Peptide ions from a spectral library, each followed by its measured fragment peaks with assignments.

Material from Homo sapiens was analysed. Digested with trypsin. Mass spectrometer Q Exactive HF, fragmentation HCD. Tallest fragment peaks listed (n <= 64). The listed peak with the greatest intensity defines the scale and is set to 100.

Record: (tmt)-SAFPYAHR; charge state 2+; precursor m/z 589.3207
110.072, 100.0% imm. H
112.087, 8.1% imm. R-NH3
115.087, 5.7%
116.071, 9.1%
120.081, 9.4% imm. F
155.082, 7.3%
155.093, 8.4%
156.077, 5.8%
157.109, 4.2% y1-H2O
158.093, 19.4% y1-NH3
173.150, 5.0%
175.119, 81.6% y1
175.156, 4.1%
176.160, 4.2%
180.088, 5.1%
181.108, 7.8% int. AH-CO
186.153, 8.6%
188.160, 12.5%
190.098, 3.8%
192.077, 4.4%
209.104, 14.0% int. AH
230.170, 65.7% tag ion
230.177, 10.5%
233.129, 8.9% int. PY-CO
234.135, 4.9%
248.181, 17.4%
252.146, 19.4%
261.124, 7.8% int. PY
277.141, 5.8%
278.125, 9.4%
288.145, 4.0%
289.207, 9.7% a1
295.151, 16.6% y2-NH3
312.178, 8.2% y2
317.202, 24.3% b1
332.161, 8.6% int. PYA
360.244, 13.4% a2
366.188, 7.7% y3-NH3
376.276, 5.2%
383.215, 4.9% y3
388.239, 43.0% b2
400.161, 4.4%
441.225, 7.4%
469.220, 6.7% int. PYAH
486.246, 6.7%
487.230, 4.0%
507.313, 22.0% a3
535.308, 80.5% b3
583.299, 9.5%
626.305, 15.0% y5-NH3
632.361, 7.5% b4
643.331, 17.6% y5
767.429, 21.4% a5
790.400, 7.6% y6
795.424, 31.5% b5
838.466, 9.1% a6
861.436, 8.3% y7
866.462, 16.8% b6
948.470, 8.3%
1005.493, 4.6%
1019.506, 16.7%
1020.506, 19.3%
1022.516, 16.0%
1023.513, 19.1%
Confidence in the match: firm

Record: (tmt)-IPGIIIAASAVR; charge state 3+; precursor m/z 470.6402
110.072, 12.1%
115.087, 7.9% int. AA-CO
120.081, 22.9%
132.081, 13.7%
136.076, 7.0%
141.102, 7.5%
142.098, 7.1%
143.082, 5.1% int. AA
143.118, 8.8% int. GI-CO
155.082, 5.7% int. PG
157.134, 6.3% int. IA-CO
158.092, 10.8% y1-NH3
159.077, 5.7% int. AS
159.092, 74.6%
165.048, 7.7%
170.060, 6.7%
171.113, 3.9% int. GI
175.119, 42.1% y1
185.128, 12.4% int. IA
187.087, 4.9%
199.181, 6.6%
212.103, 17.0% int. AAS-H2O
230.114, 8.2% int. AAS
230.170, 70.4% tag ion
230.177, 14.0%
255.145, 4.3%
257.161, 14.1% y2-NH3
259.197, 3.9%
268.166, 7.3% int. PGI
274.187, 4.9% y2
283.140, 10.3%
287.192, 20.7%
301.151, 5.7% int. AASA
315.259, 30.7% a1
328.198, 8.5% y3-NH3
342.251, 5.8%
343.254, 96.5% b1
345.224, 5.9% y3
376.276, 32.4%
384.297, 7.4%
406.265, 19.9%
430.292, 5.7%
432.257, 20.3% y4
434.260, 42.2%
447.313, 26.7%
497.329, 62.5% b3
503.294, 48.0% y5
531.314, 7.0%
531.365, 7.3%
544.366, 23.4%
556.321, 5.3% y6-H2O
574.331, 70.2% y6
582.418, 47.8% a4
609.410, 4.3%
610.413, 100.0% b4
650.387, 10.8%
651.389, 16.4%
662.376, 4.8%
678.382, 6.9%
679.383, 9.2%
687.415, 33.6% y7
695.502, 5.8% a5
723.497, 42.0% b5
800.498, 4.4% y8
Confidence in the match: firm

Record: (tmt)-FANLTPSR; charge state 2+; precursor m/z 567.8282
110.072, 6.3%
112.087, 6.2% imm. R-NH3
115.087, 3.7%
116.071, 4.1%
120.081, 7.3% imm. F
157.097, 4.5%
158.092, 7.9% y1-NH3
173.150, 6.9%
175.119, 29.6% y1
176.160, 4.1%
185.092, 5.8%
186.087, 4.7%
186.153, 8.7%
188.160, 7.7%
202.119, 5.1%
208.197, 7.3%
230.170, 100.0% tag ion
230.177, 11.5%
245.124, 8.1% y2-NH3
299.172, 6.1% int. ANL
301.243, 8.7%
315.259, 6.7%
324.167, 3.6%
329.238, 10.3%
342.177, 21.9% y3-NH3
343.254, 6.9%
349.243, 9.3% a1
359.204, 11.6% y3
376.276, 10.9%
377.239, 14.8% b1
400.276, 6.8%
420.281, 3.7% a2
443.225, 2.9% y4-NH3
448.276, 14.1% b2
460.251, 5.0% y4
463.308, 6.2%
471.313, 5.8%
523.344, 3.5%
534.324, 5.8% a3
545.814, 4.3%
558.344, 4.4%
558.821, 4.5% precursor-H2O²⁺
562.319, 52.6% b3
647.408, 13.6% a4
663.425, 3.6%
675.403, 24.6% b4
687.378, 4.5% y6
732.425, 7.1%
734.440, 8.2%
748.456, 4.3% a5
758.412, 8.4% y7
776.449, 9.9% b5
805.477, 3.6%
905.485, 8.0%
932.495, 3.2%
936.502, 6.7%
962.511, 4.1%
975.602, 2.9%
976.523, 11.9%
976.607, 5.2%
978.611, 4.2%
979.533, 7.1%
979.612, 5.6%
980.529, 29.9%
Confidence in the match: firm

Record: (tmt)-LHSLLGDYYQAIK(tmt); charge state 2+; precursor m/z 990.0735
110.072, 23.1% imm. H
136.076, 13.5% imm. Y
138.055, 7.5%
155.081, 13.2%
169.134, 15.1%
173.150, 9.8%
176.160, 4.5%
186.153, 6.5%
188.160, 6.3%
197.128, 8.8%
208.275, 6.1%
225.098, 10.4% int. HS
228.134, 4.9%
229.167, 4.8%
230.170, 100.0% tag ion
230.176, 13.8%
290.161, 6.6%
301.214, 6.6%
315.259, 30.3% a1
338.182, 5.5% int. HSL
343.254, 47.2% b1
353.217, 6.0%
376.275, 44.0% y1
400.282, 8.2%
436.248, 4.7%
452.318, 12.9% a2
454.238, 4.1%
475.769, 4.9%
480.313, 27.9% b2
483.284, 12.3% b7²⁺
489.360, 19.6% y2
528.341, 6.9%
539.350, 8.1% a3
549.335, 9.5% b3-H2O
560.397, 18.5% y3
567.345, 33.6% b3
642.383, 4.7%
652.434, 11.1% a4
662.419, 9.3% b4-H2O
671.430, 4.6% y4-NH3
680.429, 21.3% b4
688.456, 9.9% y4
699.404, 9.3%
742.447, 4.3%
765.518, 4.2% a5
770.441, 13.7%
793.514, 12.6% b5
810.415, 5.8%
827.462, 6.1%
850.536, 4.3% b6
851.518, 7.9% y5
853.479, 9.1%
871.489, 25.7%
889.446, 4.2%
907.469, 17.1%
965.562, 20.9% b7
1014.582, 12.6% y6
1067.613, 5.1%
1128.627, 5.8% b8
1186.630, 9.6% y8
1192.584, 12.1%
1299.719, 4.3% y9
1419.746, 5.7% b10
1499.831, 4.9% y11
Confidence in the match: firm